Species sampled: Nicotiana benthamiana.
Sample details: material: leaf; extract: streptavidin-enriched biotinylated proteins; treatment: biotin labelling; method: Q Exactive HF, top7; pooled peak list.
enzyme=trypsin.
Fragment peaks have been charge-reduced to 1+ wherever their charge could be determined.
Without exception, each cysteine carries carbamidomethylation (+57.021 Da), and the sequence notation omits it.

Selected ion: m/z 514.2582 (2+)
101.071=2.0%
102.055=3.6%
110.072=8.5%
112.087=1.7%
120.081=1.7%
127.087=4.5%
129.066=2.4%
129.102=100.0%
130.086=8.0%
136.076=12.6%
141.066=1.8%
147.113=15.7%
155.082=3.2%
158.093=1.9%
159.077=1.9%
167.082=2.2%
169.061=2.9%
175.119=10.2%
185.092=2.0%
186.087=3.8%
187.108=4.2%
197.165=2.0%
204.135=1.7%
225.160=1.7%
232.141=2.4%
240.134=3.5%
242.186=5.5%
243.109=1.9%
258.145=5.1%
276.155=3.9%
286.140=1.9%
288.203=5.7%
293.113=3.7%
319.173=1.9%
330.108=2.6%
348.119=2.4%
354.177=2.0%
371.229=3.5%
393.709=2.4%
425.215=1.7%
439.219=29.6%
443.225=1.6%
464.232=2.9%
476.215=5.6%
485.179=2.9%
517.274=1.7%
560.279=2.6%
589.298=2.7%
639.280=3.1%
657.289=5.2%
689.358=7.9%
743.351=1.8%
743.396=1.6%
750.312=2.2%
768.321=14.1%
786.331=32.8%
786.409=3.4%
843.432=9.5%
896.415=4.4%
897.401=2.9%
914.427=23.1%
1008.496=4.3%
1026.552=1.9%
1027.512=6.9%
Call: LKEW[+31.9898]YEK (confidence 0.50); or KLEW[+31.9898]YEK (confidence 0.25)
These differ by one swap of neighbours.
Fragment assignments (top candidate): y(1) (147.113) | y(2) (276.155) | y(3) (439.219) | y(4) (657.289) | y(5) (786.331) | y(6) (914.427) | b(2) (242.186) | b(3) (371.229) | b(4) (589.298) | y(1)-18 (129.102) | y(1)-17 (130.086) | y(2)-18 (258.145) | y(4)-18 (639.280) | y(5)-18 (768.321) | y(6)-18 (896.415) | y(6)-17 (897.401) | b(2)-17 (225.160) | prec (1027.512) | YE internal (293.113) | EW[+31.9898]-18 internal (330.108) | EW[+31.9898] internal (348.119) | KEW[+31.9898] internal (476.215) | immonium E (102.055) | immonium Y (136.076)